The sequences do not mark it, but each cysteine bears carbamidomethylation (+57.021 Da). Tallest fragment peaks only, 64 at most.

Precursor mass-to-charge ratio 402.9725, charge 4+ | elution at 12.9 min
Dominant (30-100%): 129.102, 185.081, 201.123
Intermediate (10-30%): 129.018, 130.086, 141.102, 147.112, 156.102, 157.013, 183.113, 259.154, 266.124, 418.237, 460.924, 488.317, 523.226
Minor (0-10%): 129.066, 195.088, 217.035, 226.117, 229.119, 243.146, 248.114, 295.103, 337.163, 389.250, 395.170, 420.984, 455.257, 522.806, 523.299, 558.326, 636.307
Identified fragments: [(201.12, "a2"), (129.10, "y1-H2O"), (266.12, "internal AGH"), (418.24, "y11+++"), (130.09, "y1-NH3"), (147.11, "y1"), (488.32, "y4"), (460.92, "y13+++"), (389.25, "y3"), (195.09, "internal GH"), (558.33, "y10++"), (129.07, "internal AG"), (522.81, "y9++"), (337.16, "internal AGHA"), (243.15, "internal NK"), (229.12, "b2")]
Proposed sequence: DIAGHAGEIEKVNKK
P(correct): 0.99
Other contenders: nothing close
Modifications: none
Precursor mass error: -1.4 ppm
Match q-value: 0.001
Source protein: Valine--tRNA ligase (valS, Q9A8N3)
Protein positions: 849-863
Organism: Caulobacter vibrioides
Order not shown by the fragments: D1-I2, A3-G4, G7-K11, N13-K14

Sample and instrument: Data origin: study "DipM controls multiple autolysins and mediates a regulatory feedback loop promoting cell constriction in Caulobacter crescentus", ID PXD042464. Taxon: Caulobacter vibrioides. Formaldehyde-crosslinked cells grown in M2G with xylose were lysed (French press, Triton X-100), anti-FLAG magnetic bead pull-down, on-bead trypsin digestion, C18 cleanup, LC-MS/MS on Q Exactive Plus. Sample conditions: strain: NA1000 derivative; material: cells; extract: anti-FLAG co-immunoprecipitation after formaldehyde crosslinking. Enzyme: trypsin. Fragmentation by HCD; spectra measured on Q Exactive Plus.